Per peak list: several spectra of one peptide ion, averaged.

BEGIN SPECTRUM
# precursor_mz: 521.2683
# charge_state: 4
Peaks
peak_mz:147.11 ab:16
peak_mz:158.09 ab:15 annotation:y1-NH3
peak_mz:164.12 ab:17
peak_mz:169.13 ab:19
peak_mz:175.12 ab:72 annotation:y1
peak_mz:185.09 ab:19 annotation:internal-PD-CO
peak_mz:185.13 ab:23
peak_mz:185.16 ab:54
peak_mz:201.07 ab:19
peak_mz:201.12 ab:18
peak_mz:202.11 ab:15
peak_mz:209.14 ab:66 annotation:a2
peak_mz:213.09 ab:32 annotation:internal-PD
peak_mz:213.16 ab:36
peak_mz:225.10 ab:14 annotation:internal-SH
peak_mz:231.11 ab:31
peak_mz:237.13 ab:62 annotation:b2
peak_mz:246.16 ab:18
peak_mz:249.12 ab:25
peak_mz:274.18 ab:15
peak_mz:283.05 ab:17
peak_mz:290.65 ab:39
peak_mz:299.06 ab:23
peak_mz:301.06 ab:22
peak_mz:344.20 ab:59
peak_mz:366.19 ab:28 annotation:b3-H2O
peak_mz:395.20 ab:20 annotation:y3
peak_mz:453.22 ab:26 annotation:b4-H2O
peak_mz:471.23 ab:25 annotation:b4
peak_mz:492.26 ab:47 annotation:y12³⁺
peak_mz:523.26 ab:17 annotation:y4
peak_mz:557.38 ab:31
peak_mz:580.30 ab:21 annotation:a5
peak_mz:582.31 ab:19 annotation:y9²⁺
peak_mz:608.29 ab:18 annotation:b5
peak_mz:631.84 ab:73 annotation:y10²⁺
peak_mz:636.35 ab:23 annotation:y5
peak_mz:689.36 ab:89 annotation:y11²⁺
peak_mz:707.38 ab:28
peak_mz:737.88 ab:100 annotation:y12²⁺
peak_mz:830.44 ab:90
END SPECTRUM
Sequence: HVFSHPDVERLELQGYR, probability 99%
Intensity explained: 56%; Protein match: Deoxyguanosinetriphosphate triphosphohydrolase (dgt, P15723); Location: 389-405; Order not shown by the fragments: H1-V2, F3-S4, E9-E12, G15-Y16

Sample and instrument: The material is from Escherichia coli. Dissociation method: HCD.